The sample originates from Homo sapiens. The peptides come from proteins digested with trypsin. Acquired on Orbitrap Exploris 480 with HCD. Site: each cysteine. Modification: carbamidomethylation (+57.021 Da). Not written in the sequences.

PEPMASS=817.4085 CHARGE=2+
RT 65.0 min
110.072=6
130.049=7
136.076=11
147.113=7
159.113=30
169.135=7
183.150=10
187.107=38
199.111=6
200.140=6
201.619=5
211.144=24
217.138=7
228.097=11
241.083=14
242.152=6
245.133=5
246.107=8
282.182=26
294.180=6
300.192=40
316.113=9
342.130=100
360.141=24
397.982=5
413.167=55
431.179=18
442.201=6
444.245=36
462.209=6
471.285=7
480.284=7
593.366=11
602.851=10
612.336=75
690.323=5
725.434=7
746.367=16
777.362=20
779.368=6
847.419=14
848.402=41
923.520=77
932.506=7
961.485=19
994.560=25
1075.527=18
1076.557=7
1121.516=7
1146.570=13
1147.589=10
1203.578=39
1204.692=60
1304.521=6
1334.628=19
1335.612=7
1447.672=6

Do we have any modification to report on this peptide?
The answer is no.

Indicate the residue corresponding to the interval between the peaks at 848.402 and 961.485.
The gap equals 113.083 and corresponds to leucine or isoleucine (L/I), which has a residue mass of 113.084.

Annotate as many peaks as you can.
147.113 (y1); 159.113 (a2); 187.107 (b2); 282.182 (b3-H2O); 300.192 (b3); 316.113 (int. ADE); 777.362 (y7); 848.402 (y8); 961.485 (y9); 1075.527 (y10); 1146.570 (y11); 1203.578 (y12); 1334.628 (y13)

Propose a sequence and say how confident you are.
SVLMGANIASEVADEK, 0.99

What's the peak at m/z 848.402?
m/z: 848.402 | Ion: y8 | Description: the last 8 residues (ASEVADEK), charge 1+

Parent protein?
Glycerol-3-phosphate dehydrogenase [NAD(+)], cytoplasmic (GPD1, P21695), residues 145 to 160.

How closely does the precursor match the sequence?
The expected m/z is 817.4087, making the error -0.3 ppm.

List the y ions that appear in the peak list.
y1, y7, y8, y9, y10, y11, y12 and y13.